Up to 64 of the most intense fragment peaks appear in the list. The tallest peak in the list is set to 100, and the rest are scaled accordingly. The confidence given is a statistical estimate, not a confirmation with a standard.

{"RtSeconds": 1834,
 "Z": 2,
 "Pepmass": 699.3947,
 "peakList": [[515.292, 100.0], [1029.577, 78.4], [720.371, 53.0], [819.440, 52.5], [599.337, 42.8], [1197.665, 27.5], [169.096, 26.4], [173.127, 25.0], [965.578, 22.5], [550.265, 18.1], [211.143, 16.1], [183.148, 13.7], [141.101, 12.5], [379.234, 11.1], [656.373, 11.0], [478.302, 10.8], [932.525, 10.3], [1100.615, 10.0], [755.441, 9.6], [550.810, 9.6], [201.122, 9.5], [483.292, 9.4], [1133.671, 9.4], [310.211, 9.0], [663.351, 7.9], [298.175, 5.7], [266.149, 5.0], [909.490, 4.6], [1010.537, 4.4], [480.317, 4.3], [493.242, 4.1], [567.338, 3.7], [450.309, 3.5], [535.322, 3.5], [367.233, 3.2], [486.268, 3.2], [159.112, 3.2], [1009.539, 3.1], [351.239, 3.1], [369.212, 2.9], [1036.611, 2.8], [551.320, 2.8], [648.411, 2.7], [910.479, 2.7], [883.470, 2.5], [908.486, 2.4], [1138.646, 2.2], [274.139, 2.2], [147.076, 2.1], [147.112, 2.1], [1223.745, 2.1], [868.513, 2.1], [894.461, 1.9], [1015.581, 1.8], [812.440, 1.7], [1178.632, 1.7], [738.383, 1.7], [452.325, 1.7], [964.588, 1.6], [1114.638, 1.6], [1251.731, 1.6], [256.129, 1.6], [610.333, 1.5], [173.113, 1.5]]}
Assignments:
147.112: y1 +K
493.242: y5
550.265: y6 +G
663.351: y7 +I
720.371: y8 +G
819.440: y9 +V
932.525: y10 +I
1029.577: y11 +P
515.292: y11++
1100.615: y12 +A
550.810: y12++
1197.665: y13 +P
599.337: y13++
201.122: b2 +SI
298.175: b3 +P
369.212: b4 +A
486.268: y6-CH4SO
656.373: y8-CH4SO
755.441: y9-CH4SO
965.578: y11-CH4SO
483.292: y11-CH4SO++
1036.611: y12-CH4SO
1133.671: y13-CH4SO
567.338: y13-CH4SO++
173.127: a2
141.101: int(PA-CO)
169.096: int(PA)
183.148: int(IP-CO)
211.143: int(IP)
266.149: int(PAP)
310.211: int(PIV)
367.233: int(PIVG)
379.234: int(IPAP)
478.302: int(PAPIV)
480.317: int(PIVGI)
535.322: int(PAPIVG)
Best hit: SIPAPIVGIGGM[+15.9949]AAK (confidence 99%)
Elemental formula: C62H108N16O18S
Theoretical neutral mass: 1396.7748 Da
Precursor mass error: +0.0 ppm
Matched intensity: 91%
Cleavages seen: 10 of 14
From protein: Peptidase A4 family protein (FEAC_14640, A0A0D8FUN8)
Organism: Ferrimicrobium acidiphilum

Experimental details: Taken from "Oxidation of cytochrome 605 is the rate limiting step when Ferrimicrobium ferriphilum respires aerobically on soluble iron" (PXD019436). This sample is of Ferrimicrobium acidiphilum DSM 19497 origin. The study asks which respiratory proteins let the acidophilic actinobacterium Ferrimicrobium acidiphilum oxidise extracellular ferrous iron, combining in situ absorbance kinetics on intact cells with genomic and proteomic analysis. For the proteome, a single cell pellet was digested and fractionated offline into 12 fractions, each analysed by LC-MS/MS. The enzyme used for digestion was trypsin. Spectra were recorded on Orbitrap Fusion using HCD fragmentation.